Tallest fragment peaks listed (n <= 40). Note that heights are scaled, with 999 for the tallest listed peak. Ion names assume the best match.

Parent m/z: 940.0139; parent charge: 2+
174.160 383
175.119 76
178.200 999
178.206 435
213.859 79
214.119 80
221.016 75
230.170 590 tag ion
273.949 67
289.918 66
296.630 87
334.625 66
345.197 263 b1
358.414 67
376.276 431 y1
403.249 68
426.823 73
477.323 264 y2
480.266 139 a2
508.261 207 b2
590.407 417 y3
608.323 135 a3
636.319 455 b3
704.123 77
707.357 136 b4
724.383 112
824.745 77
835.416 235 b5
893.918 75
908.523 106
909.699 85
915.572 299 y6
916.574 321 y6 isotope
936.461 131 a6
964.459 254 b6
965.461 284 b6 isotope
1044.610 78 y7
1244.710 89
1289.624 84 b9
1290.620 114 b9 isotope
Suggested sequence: [+229.1629]-DYQAQEPLDLTK[+229.1629]
Confidence in the match: 99%
Modified residues: a TMT 6/10/11-plex tag on the N-terminus and a TMT 6/10/11-plex tag on K12 | Theoretical neutral mass: 1878.0140 Da | Protein's organism: Mus musculus | Precursor neutral mass: 1878.013 Da | Residues the ladder does not order: P7-D9

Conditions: Organism(s): Mus musculus. Sample details: run type: fraction series; material: liver; genotype: Hlcs floxed; time: 24 h fasted; tmt mix: eGFP-injected control and iCre-injected Hlcs liver knockout; fraction: 16. Proteolysis: trypsin. Measured on Orbitrap Fusion Lumos (HCD).